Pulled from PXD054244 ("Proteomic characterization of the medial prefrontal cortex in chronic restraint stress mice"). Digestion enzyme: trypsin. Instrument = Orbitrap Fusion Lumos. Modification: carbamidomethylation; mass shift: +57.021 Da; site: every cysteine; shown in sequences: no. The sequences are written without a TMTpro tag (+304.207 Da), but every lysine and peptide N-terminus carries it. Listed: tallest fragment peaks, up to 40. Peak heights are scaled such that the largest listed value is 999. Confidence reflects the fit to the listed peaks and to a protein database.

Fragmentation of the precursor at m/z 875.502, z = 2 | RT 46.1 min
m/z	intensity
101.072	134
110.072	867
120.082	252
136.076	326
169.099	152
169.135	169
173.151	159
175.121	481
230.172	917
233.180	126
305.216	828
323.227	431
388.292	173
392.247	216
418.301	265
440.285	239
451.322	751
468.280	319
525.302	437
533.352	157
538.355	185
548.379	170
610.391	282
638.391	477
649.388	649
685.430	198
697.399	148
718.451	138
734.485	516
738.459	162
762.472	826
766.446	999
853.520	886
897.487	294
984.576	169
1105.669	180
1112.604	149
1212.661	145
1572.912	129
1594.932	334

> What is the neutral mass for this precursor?
M = (m/z − 1.00728) × 2 = 1748.989 Da.

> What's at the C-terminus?
It is lysine (K).

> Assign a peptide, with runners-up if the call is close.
{"YGIQMPAFSK": "firm, 99%"}

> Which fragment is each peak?
451.322 y1 +K; 538.355 y2 +S; 685.430 y3 +F; 853.520 y5 +PA; 468.280 b1 +Y; 525.302 b2 +G; 638.391 b3 +I; 766.446 b4 +Q; 897.487 b5 +M; 440.285 a1; 610.391 a3; 169.099 int. PA; 101.072 imm Q; 120.082 imm F; 136.076 imm Y; 305.216 cleaved tag